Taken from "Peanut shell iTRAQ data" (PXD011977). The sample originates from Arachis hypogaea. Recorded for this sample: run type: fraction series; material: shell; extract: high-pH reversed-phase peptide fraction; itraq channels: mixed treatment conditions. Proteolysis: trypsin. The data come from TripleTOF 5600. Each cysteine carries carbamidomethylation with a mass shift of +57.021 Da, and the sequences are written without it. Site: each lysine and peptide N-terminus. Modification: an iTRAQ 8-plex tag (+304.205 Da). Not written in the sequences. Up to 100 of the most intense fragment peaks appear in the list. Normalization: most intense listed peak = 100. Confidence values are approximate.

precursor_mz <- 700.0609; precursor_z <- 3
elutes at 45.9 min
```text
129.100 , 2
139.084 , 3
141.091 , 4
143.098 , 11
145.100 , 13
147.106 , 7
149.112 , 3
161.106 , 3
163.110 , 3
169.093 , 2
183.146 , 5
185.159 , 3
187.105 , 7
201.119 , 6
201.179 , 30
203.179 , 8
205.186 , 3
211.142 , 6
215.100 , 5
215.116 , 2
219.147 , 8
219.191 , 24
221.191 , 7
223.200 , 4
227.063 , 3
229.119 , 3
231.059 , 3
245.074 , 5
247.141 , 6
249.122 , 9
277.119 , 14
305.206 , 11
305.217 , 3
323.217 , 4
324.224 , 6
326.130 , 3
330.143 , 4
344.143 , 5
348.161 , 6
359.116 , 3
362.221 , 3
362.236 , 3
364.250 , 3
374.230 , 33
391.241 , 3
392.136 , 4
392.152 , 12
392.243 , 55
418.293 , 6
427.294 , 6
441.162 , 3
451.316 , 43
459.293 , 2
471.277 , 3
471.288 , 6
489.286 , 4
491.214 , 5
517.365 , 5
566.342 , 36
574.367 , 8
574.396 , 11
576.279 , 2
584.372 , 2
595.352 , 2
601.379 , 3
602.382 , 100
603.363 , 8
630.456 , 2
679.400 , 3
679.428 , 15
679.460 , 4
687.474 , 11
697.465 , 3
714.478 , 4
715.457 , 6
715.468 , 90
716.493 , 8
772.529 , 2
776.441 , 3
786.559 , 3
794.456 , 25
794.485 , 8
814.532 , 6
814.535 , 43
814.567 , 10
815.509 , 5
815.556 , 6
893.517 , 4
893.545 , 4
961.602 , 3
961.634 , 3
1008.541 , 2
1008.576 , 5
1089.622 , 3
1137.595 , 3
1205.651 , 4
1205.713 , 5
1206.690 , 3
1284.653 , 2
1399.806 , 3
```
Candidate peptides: {"SPIIVFEDVDLDK": "99%"}
Modified residues: only the fixed ones
Monoisotopic mass: 2097.1819 Da
Matched intensity: 56%
Backbone bonds with an ion: 11 of 12
Precursor neutral mass: 2097.161 Da
Fragment assignments: 211.142 = PI internal; 215.100 = DV internal; 219.147 = VF-CO internal; 229.119 = DL internal; 245.074 = ED internal; 247.141 = VF internal; 249.122 = FE-CO internal; 277.119 = FE internal; 324.224 = PII internal; 344.143 = EDV internal; 364.250 = a1+; 392.243 = b1+; 451.316 = y1+; 471.288 = b2-H2O+; 491.214 = VFED internal; 566.342 = y2+; 574.396 = a3+; 584.372 = b3-H2O+; 602.382 = b3+; 679.428 = y3+; 697.465 = b4-H2O+; 715.468 = b4+; 776.441 = y4-H2O+; 794.456 = y4+; 814.535 = b5+; 893.517 = y5+; 961.602 = b6+; 1008.541 = y6+; 1137.595 = y7+; 1205.651 = b8+; 1284.653 = y8+